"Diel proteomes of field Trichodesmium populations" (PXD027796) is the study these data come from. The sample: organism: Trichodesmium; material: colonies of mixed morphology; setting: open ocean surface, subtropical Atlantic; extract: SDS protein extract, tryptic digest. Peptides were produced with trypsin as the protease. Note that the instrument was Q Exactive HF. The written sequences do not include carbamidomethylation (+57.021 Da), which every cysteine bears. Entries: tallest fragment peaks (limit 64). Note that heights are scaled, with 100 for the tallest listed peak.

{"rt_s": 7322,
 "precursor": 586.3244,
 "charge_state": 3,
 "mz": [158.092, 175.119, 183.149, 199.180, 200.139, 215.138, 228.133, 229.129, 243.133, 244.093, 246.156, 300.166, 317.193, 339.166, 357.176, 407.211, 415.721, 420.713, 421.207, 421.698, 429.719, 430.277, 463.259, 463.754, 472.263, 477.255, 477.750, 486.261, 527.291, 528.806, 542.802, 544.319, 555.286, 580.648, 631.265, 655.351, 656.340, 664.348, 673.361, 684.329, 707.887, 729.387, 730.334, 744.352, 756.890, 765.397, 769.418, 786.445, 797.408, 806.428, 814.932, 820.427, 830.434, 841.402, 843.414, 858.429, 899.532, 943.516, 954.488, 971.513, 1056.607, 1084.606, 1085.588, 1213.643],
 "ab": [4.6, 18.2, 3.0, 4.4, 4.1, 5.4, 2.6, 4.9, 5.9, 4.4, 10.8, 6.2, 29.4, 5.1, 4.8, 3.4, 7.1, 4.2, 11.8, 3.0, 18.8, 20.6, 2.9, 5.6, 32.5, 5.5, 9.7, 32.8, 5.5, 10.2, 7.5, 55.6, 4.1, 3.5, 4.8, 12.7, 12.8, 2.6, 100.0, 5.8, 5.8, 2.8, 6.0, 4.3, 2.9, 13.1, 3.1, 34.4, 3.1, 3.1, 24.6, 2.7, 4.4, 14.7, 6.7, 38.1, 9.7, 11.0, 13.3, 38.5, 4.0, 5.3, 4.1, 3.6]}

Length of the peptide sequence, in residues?
Residue count: 15.

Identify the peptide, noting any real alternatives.
KVDRETELIENLAAR
Assignment confidence: secure, 99%

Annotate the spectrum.
y1+	175.119
y2+	246.156
y3+	317.193
y4+	430.277
y5+	544.319
y6+	673.361
y7+	786.445
y8+	899.532
y12++	707.887
y13++	765.397
y14++	814.932
b6+	729.387
b7+	858.429
b7++	429.719
b8+	971.513
b8++	486.261
b9+	1084.606
b9++	542.802
b10+	1213.643
b11++	664.348
y1-NH3+	158.092
y2-NH3+	229.129
y3-NH3+	300.166
y5-NH3+	527.291
y6-H2O+	655.351
y6-NH3+	656.340
y7-NH3+	769.418
y13-NH3++	756.890
b7-NH3+	841.402
b7-H2O++	420.713
b7-NH3++	421.207
b8-NH3+	954.488
b8-H2O++	477.255
b8-NH3++	477.750
a7+	830.434
a8+	943.516
a9+	1056.607
p-NH3+++	580.648
internal NL-CO	200.139
internal EL-CO	215.138
internal NL	228.133
internal EL	243.133
internal EN	244.093
internal IEN-H2O	339.166
internal IEN	357.176